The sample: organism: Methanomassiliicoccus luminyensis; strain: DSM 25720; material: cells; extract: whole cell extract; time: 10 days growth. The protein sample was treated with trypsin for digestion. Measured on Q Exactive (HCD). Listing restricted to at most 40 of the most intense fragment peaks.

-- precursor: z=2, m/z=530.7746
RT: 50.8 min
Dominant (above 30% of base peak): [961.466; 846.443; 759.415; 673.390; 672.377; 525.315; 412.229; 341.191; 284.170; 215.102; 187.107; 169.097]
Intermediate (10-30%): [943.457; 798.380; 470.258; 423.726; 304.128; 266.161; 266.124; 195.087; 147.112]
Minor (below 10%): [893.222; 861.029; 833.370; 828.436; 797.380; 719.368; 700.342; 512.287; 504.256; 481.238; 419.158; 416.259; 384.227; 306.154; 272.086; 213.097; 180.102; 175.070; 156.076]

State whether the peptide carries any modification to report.
Modifications to report: none.

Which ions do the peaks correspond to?
mz,ion
147.112,y1 +K
284.170,y2 +H
341.191,y3 +G
412.229,y4 +A
525.315,y5 +I
672.377,y6 +F
759.415,y7 +S
846.443,y8 +S
423.726,y8(2+)
961.466,y9 +D
481.238,y9(2+)
215.102,b2 +VD
266.161,y2-H2O
828.436,y8-H2O
943.457,y9-H2O
187.107,a2
175.070,int. SS
195.087,int. GH
266.124,int. AGH

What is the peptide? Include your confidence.
VDSSFIAGHK (prob. 99%)

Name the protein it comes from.
IMP cyclohydrolase /phosphoribosylaminoimidazolecarboxamide formyltransferase (MMINT_00450, R9T711, Methanomassiliicoccus intestinalis), residues 443 to 452.

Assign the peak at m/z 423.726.
The m/z 423.726 peak is y8(2+), meaning the last 8 residues (SSFIAGHK), charge 2+.

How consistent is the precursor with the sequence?
Calc. m/z 530.7747, error -0.2 ppm.